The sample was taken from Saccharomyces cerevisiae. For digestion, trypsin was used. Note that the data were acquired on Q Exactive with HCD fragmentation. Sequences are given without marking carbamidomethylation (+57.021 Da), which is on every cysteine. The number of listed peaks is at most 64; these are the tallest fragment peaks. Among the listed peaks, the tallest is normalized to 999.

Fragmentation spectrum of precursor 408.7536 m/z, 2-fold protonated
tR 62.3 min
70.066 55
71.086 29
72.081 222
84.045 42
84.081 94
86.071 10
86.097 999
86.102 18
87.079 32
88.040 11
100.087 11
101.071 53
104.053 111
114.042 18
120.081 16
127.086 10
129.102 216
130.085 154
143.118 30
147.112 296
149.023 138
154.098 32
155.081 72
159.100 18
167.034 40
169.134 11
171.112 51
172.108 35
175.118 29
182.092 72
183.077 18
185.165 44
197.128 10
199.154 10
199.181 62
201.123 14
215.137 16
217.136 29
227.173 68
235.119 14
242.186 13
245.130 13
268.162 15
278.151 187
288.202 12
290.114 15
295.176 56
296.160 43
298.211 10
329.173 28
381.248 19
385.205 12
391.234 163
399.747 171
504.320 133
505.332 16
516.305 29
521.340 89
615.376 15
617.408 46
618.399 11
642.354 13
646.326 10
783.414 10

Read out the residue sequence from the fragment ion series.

Precursor m/z = 408.7536, charge = 2+, neutral mass = 815.493 Da.

With water plus a proton (19.018) as the starting point, the y ladder from the C-terminus reads:
y1 147.112: +128.094 = K
y2 278.151: +131.039 = M
y3 391.234: +113.083 = L/I
y4 504.320: +113.086 = L/I
y5 617.408: +113.088 = L/I
Gap between the last y ion and the whole peptide (MH+): 199.09 = possibly A + Q

Putting the steps together: (199.09 Da)LLLMK. This is not a full sequence. Read L as L or I.

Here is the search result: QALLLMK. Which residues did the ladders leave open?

- QA: calculated 199.096, observed 199.09
Calculated mass 815.494 Da; observed 815.493 Da.

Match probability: 0.99
Peaks accounted for: imm Q-NH3 = 84.045; imm K-NH3 = 84.081; imm L/I = 86.097; a_1+ = 101.071; imm M = 104.053; y_1-H2O+ = 129.102; y_1-NH3+ = 130.085; y_1+ = 147.112; a_2+ = 172.108; b_2-H2O+ = 182.092; b_2-NH3+ = 183.077; LL-CO internal = 199.181; LM-CO internal = 217.136; LL internal = 227.173; LM internal = 245.130; y_2+ = 278.151; b_3-H2O+ = 295.176; b_3-NH3+ = 296.160; ALL internal = 298.211; y_3+ = 391.234; prec-H2O++ = 399.747; y_4+ = 504.320; b_5-H2O+ = 521.340; y_5+ = 617.408